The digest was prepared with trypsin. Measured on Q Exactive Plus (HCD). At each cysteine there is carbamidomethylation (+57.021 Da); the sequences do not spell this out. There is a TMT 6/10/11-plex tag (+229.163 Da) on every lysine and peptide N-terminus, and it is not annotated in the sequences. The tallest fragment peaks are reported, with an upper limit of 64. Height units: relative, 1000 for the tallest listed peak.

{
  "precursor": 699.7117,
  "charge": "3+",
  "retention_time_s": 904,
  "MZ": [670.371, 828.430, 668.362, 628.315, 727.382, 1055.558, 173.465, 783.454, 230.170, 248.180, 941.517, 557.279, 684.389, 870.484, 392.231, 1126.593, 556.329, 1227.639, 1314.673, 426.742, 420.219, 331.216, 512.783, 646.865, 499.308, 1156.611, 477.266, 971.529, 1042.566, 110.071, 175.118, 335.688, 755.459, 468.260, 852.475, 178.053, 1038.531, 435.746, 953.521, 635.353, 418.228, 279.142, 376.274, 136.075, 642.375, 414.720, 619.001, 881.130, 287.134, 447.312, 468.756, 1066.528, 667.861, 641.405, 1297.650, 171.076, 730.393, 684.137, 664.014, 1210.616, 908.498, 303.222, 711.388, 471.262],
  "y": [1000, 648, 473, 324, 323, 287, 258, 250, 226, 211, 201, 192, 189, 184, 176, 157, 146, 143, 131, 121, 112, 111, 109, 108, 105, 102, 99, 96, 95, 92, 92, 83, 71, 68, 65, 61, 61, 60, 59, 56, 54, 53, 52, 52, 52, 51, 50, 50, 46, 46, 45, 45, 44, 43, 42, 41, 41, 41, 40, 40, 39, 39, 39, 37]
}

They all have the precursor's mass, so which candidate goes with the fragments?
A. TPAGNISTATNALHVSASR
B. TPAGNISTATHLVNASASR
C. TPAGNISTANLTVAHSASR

Option C.

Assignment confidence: 99%
Annotation:
175.118: y1+ +R
420.219: y4+ +SAS
557.279: y5+ +H
279.142: y5++
628.315: y6+ +A
727.382: y7+ +V
828.430: y8+ +T
414.720: y8++
941.517: y9+ +L
471.262: y9++
1055.558: y10+ +N
1126.593: y11+ +A
1227.639: y12+ +T
1314.673: y13+ +S
331.216: b1+ +T
499.308: b3+ +PA
556.329: b4+ +G
670.371: b5+ +N
783.454: b6+ +I
870.484: b7+ +S
971.529: b8+ +T
1042.566: b9+ +A
1156.611: b10+ +N
1038.531: y10-NH3+
1210.616: y12-NH3+
1297.650: y13-NH3+
852.475: b7-H2O+
953.521: b8-H2O+
303.222: a1+
642.375: a5+
755.459: a6+
287.134: internal TAN
110.071: imm. H
230.170: cleaved tag